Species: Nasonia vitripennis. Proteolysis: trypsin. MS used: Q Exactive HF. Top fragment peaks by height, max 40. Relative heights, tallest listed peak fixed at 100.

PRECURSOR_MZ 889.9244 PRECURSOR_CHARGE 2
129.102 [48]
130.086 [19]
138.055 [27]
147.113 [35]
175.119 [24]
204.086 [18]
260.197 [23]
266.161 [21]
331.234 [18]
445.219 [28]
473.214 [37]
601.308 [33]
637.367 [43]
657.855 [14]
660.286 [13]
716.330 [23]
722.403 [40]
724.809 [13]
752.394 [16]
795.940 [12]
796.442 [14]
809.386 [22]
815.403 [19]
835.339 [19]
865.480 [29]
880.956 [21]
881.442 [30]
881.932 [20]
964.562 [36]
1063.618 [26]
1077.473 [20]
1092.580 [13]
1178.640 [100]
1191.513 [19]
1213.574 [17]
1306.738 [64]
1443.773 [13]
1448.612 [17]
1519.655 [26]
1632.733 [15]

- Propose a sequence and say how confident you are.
  SMMDRVDELNQEAIK (very high)

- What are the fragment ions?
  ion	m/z
y1-18	129.102
y1-17	130.086
y1	147.113
y2	260.197
y3	331.234
y11(2+)	657.855
b11(2+)	660.286
b12(2+)	724.809
b7	835.339
b9	1077.473
b10	1191.513
b12	1448.612
b13	1519.655
b14	1632.733
Probably co-isolated: STFHKDVVIDIVSYR/2 at m/z 889.98, with y1 175.119, b4 473.214, b5 601.308, y5 637.367, y6 752.394, b7 815.403, y7 865.480, y9 1063.618, y10 1178.640, y11 1306.738